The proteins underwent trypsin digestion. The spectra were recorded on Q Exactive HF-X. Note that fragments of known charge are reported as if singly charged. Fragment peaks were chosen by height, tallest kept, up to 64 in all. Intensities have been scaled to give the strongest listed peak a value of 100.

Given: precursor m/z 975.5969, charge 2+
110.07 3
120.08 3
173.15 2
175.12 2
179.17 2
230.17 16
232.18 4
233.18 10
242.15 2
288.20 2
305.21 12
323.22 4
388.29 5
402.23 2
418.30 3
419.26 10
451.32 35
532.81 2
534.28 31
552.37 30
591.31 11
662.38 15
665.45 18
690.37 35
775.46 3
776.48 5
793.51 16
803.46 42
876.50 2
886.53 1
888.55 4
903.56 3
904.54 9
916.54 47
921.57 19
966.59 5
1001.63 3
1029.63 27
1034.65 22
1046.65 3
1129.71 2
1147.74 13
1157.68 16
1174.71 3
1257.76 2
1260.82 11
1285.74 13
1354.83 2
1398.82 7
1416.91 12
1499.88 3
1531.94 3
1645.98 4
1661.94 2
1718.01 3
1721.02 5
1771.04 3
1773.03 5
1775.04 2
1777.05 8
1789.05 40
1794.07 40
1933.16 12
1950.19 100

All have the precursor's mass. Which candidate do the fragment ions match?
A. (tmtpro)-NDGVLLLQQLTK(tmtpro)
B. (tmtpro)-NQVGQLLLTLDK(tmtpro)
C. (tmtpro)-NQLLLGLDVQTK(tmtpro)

Selected: A, (tmtpro)-NDGVLLLQQLTK(tmtpro). Totals of matched b and y ions: 21 for A, 4 for B and 7 for C.

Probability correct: 0.99
Fragment annotation: 242.15 int(LQ) | 305.21 intact tag | 419.26 b1 | 451.32 y1 | 534.28 b2 | 552.37 y2 | 591.31 b3 | 662.38 a4 | 665.45 y3 | 690.37 b4 | 776.48 y4-NH3 | 793.51 y4 | 803.46 b5 | 888.55 a6 | 903.56 y5-H2O | 904.54 y5-NH3 | 916.54 b6 | 921.57 y5 | 966.59 prec-H2O++ | 1001.63 a7 | 1029.63 b7 | 1034.65 y6 | 1147.74 y7 | 1157.68 b8 | 1257.76 a9 | 1260.82 y8 | 1285.74 b9 | 1398.82 b10 | 1416.91 y10 | 1499.88 b11 | 1531.94 y11 | 1950.19 prec